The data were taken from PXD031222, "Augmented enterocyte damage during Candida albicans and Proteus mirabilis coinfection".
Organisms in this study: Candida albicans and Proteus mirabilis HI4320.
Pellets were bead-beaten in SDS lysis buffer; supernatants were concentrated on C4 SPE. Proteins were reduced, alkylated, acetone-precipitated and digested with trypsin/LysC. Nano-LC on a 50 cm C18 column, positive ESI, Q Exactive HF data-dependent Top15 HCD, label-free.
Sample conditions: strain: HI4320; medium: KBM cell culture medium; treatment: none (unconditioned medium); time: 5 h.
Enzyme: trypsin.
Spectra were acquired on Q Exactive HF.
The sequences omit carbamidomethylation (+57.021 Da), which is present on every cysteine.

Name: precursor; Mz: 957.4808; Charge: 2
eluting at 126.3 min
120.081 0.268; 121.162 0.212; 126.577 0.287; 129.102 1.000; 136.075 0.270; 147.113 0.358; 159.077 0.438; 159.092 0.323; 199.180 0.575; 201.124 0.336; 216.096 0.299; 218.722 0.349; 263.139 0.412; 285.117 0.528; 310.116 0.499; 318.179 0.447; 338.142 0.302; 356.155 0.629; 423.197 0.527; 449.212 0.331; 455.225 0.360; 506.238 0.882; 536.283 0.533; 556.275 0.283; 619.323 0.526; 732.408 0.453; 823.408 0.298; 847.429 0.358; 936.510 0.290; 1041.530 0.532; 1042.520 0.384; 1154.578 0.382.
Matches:
1. ASGGTVTWLGHDLLGMGNK	firm
Chemical formula: C83H132N24O26S
Precursor mass error: +0.3 ppm
Backbone bonds with an ion: 11 of 18
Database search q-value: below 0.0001
From protein: Oligopeptide ABC transporter, ATP-binding protein (oppF, B4EXA6)
Protein positions: 77-95
Organism: Proteus mirabilis
Observed mass: 1912.947 Da
Residues the ladder does not order: A1-S2, G4-W8, G10-H11, G17-N18
Fragment assignments: [(129.10, "y1-H2O+"), (147.11, "y1+"), (159.08, "b2+"), (159.09, "imm(W)"), (201.12, "internal-TV"), (216.10, "b3+"), (310.12, "internal-GHD"), (318.18, "y3+"), (356.16, "b5-H2O+"), (423.20, "internal-LGHD"), (449.21, "y4+"), (455.23, "b6-H2O+"), (506.24, "y5+"), (556.28, "b7-H2O+"), (619.32, "y6+"), (732.41, "y7+"), (847.43, "y8+"), (1041.53, "y10+"), (1154.58, "y11+")]